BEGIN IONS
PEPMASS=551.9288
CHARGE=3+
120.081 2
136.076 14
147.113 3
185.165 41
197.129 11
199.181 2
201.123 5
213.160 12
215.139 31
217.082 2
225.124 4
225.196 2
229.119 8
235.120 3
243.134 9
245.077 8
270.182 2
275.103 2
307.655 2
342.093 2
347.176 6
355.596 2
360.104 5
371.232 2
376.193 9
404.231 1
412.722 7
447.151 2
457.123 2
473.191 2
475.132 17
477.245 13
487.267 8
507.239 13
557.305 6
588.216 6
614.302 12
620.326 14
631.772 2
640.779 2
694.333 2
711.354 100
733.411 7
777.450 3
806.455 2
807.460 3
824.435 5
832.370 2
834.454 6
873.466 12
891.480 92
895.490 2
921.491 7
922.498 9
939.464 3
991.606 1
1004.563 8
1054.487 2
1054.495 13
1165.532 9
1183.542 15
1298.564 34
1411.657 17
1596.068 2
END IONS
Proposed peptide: ELLDEDDLPHTGSGR (0.99)
Mods: none
Molecular formula: C68H108N20O28
Precursor mass error: +0.2 ppm
Cleavages seen: 10 of 14
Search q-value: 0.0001
Protein match: Cyclin-H (LOC113501981, A0A7E5WFD6)
Protein's organism: Trichoplusia ni
Measured neutral mass: 1652.765 Da
Order taken from the database: E1-L2, G12-R15
Fragment matches: y7+ = 711.354 | y12+ = 1298.564 | a2+ = 215.139 | int DEDD = 475.132 | y13+ = 1411.657 | y11+ = 1183.542 | y5+ = 477.245 | y10+ = 1054.495 | y6+ = 614.302 | y11-H2O+ = 1165.532 | y4+ = 376.193 | b2+ = 243.134 | int LD = 229.119 | int DE = 245.077 | y8++ = 412.722 | y7-H2O++ = 347.176 | int LD-CO = 201.123 | int DED = 360.104 | y8+ = 824.435 | b2-H2O+ = 225.124 | y9+ = 939.464 | int PH = 235.120 | y7-NH3+ = 694.333 | y6++ = 307.655 | y12-H2O++ = 640.779 | int DED-H2O = 342.093 | int LDED = 473.191 | int DE-CO = 217.082

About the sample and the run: The study's record names Spodoptera frugiperda and Trichoplusia ni. Conditions of this sample: strain: High Five; material: cells; extract: tryptic peptides, high pH reversed-phase prefractionated; method: MaxQuant Andromeda peak list, HCD FTMS. Proteolysis was carried out with trypsin. Fragment m/z values are singly charged equivalents where a charge could be assigned, and as recorded otherwise.